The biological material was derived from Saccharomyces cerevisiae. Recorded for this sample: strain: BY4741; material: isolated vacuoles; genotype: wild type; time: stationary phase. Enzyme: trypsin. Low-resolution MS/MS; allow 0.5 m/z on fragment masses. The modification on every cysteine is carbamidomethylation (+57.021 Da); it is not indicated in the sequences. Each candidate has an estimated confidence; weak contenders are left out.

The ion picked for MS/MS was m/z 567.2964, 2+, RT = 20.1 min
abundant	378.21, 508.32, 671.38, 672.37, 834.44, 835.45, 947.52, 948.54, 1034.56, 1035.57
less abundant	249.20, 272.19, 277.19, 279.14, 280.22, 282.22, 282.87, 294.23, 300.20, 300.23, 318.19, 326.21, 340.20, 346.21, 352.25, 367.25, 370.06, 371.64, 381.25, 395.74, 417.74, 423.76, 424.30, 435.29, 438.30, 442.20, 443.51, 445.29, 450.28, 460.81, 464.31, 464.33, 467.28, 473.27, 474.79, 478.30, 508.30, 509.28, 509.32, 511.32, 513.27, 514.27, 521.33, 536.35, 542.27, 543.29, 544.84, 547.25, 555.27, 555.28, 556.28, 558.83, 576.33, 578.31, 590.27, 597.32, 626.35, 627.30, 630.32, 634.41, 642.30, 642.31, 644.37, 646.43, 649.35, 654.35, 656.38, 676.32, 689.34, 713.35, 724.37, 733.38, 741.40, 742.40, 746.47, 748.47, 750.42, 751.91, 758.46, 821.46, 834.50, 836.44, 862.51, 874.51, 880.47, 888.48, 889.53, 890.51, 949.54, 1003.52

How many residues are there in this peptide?
Its length is 9 residues.

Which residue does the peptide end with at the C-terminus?
Lysine, K.

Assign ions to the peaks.
294.23 = y2 +FK; 508.32 = y4 +DV; 671.38 = y5 +Y; 834.44 = y6 +Y; 417.74 = y6^2+; 947.52 = y7 +L; 1034.56 = y8 +S; 300.20 = b3 +VSL; 626.35 = b5 +YY; 741.40 = b6 +D; 277.19 = y2-NH3; 654.35 = y5-NH3; 282.22 = b3-H2O; 445.29 = b4-H2O; 272.19 = a3; 713.35 = a6; 509.28 = y4 M+1

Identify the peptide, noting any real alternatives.
VSLYYDVFK
Estimated probability: 0.99

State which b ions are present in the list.
b3, b5 and b6.

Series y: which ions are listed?
y2, y4, y5, y6, y7 and y8.